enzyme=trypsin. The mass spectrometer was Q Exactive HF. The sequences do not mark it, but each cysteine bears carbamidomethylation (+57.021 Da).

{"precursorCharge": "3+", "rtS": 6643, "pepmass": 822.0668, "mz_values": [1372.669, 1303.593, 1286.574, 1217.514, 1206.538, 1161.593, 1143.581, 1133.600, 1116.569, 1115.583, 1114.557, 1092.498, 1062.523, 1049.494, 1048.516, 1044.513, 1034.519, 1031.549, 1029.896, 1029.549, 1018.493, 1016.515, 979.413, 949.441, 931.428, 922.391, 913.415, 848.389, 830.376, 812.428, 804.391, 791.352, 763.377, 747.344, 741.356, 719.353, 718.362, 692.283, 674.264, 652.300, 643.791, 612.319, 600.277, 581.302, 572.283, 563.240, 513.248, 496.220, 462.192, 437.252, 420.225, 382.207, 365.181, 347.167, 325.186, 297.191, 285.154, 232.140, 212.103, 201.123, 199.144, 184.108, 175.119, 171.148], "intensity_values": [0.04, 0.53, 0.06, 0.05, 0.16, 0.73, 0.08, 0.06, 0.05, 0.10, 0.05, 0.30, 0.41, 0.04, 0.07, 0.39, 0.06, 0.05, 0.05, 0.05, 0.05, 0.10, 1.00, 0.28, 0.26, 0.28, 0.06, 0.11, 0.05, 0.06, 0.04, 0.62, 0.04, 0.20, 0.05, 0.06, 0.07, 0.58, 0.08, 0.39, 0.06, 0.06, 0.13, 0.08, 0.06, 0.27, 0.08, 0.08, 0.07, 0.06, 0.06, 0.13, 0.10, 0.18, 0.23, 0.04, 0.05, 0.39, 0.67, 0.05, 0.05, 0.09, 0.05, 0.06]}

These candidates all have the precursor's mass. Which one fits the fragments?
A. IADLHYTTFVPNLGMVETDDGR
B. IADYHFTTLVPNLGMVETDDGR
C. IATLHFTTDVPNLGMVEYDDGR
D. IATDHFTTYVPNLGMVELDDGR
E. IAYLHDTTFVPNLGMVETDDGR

Candidate B, IADYHFTTLVPNLGMVETDDGR.

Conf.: 0.99
Peak identities: 175.119 -> y1+, 184.108 -> int(PN-CO), 212.103 -> int(PN), 232.140 -> y2+, 285.154 -> int(NLG), 325.186 -> int(PNL), 347.167 -> y3+, 382.207 -> int(PNLG), 462.192 -> y4+, 513.248 -> int(PNLGM), 563.240 -> y5+, 572.283 -> a5+, 581.302 -> b10++, 600.277 -> b5+, 612.319 -> int(PNLGMV), 643.791 -> y12-NH3++, 652.300 -> y12++, 692.283 -> y6+, 719.353 -> a6+, 747.344 -> b6+, 791.352 -> y7+, 830.376 -> b7-H2O+, 848.389 -> b7+, 922.391 -> y8+, 931.428 -> b8-H2O+, 949.441 -> b8+, 979.413 -> y9+, 1044.513 -> b9-H2O+, 1062.523 -> b9+, 1092.498 -> y10+, 1133.600 -> a10+, 1143.581 -> b10-H2O+, 1161.593 -> b10+, 1206.538 -> y11+, 1286.574 -> y12-NH3+, 1303.593 -> y12+